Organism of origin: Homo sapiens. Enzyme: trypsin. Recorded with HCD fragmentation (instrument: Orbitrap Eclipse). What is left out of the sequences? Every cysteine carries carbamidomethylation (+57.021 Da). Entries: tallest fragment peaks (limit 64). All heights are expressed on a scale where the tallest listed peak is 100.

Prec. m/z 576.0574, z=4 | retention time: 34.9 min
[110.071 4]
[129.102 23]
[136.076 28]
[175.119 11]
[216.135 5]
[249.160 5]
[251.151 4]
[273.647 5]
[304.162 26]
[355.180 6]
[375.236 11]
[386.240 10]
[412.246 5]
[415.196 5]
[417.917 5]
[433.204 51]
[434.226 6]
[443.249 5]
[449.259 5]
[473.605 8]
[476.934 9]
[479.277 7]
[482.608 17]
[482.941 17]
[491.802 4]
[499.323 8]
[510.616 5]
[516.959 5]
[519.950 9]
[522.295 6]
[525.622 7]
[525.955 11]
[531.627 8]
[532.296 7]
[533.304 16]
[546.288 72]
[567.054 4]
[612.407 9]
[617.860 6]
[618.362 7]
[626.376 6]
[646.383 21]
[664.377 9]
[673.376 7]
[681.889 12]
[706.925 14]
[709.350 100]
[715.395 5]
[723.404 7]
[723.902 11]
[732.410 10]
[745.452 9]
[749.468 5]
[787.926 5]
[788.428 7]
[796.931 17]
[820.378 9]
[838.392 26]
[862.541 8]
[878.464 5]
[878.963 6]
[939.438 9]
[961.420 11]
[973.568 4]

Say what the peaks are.
y(1) = 175.12 | y(2) = 304.16 | y(3) = 433.20 | y(4) = 546.29 | y(4)^2+ = 273.65 | y(5) = 709.35 | y(5)^2+ = 355.18 | y(6) = 838.39 | y(7) = 939.44 | b(4) = 386.24 | b(5) = 499.32 | b(6) = 612.41 | b(7) = 749.47 | b(7)^2+ = 375.24 | b(8) = 862.54 | b(11)^2+ = 617.86 | b(11)^3+ = 412.25 | b(12)^2+ = 681.89 | b(13)^2+ = 732.41 | b(14)^2+ = 796.93 | b(14)^3+ = 531.63 | b(15)^2+ = 878.46 | y(3)-H2O = 415.20 | y(6)-H2O = 820.38 | b(12)-NH3^2+ = 673.38 | b(13)-H2O^2+ = 723.40 | b(13)-NH3^2+ = 723.90 | b(14)-H2O^2+ = 787.93 | b(14)-NH3^2+ = 788.43 | int(LH) = 251.15 | immonium H = 110.07 | immonium Y = 136.08 | b(11)^2+ isotope = 618.36 | b(15)^2+ isotope = 878.96

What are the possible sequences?
GTKVILHLKEDQTEYLEER (near certain)

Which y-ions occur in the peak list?
y1, y2, y3, y4, y5, y6 and y7.

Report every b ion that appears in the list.
b4, b5, b6, b7, b8, b11, b12, b13, b14 and b15.

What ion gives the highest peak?
The signal at m/z 709.350 is annotated y(5): the last 5 residues (YLEER), charge 1+.